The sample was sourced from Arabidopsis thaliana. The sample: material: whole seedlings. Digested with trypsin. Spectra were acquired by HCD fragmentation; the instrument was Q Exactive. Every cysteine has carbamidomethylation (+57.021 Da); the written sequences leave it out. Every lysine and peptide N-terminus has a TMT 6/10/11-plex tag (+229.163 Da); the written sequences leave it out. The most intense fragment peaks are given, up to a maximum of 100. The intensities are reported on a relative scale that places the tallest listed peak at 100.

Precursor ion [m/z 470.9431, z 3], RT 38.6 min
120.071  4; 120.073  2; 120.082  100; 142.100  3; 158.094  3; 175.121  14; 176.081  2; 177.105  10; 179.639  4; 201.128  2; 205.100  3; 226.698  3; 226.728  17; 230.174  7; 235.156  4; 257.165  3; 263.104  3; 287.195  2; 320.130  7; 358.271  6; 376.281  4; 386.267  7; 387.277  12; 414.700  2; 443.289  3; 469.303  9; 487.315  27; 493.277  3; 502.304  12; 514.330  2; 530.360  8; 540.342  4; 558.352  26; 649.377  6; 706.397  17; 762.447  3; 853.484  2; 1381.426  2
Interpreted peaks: 175.121 = y1 +R, 387.277 = y3 +LV, 502.304 = y4 +D, 649.377 = y5 +F, 706.397 = y6 +G, 287.195 = b1 +G, 386.267 = b2 +V, 487.315 = b3 +T, 558.352 = b4 +A, 762.447 = b6 +FG, 158.094 = y1-NH3, 257.165 = y2-NH3, 469.303 = b3-H2O, 540.342 = b4-H2O, 358.271 = a2, 530.360 = a4, 177.105 = internal FG-CO, 201.128 = internal VT, 205.100 = internal FG, 263.104 = internal FD, 320.130 = internal GFD, 120.082 = imm. F, 230.174 = cleaved tag
What it could be:
  GVTAFGFDLVR, confident
Modified residues: only the fixed ones
Intensity explained: 84%
Cleavages seen: 9 of 10
Observed mass: 1409.807 Da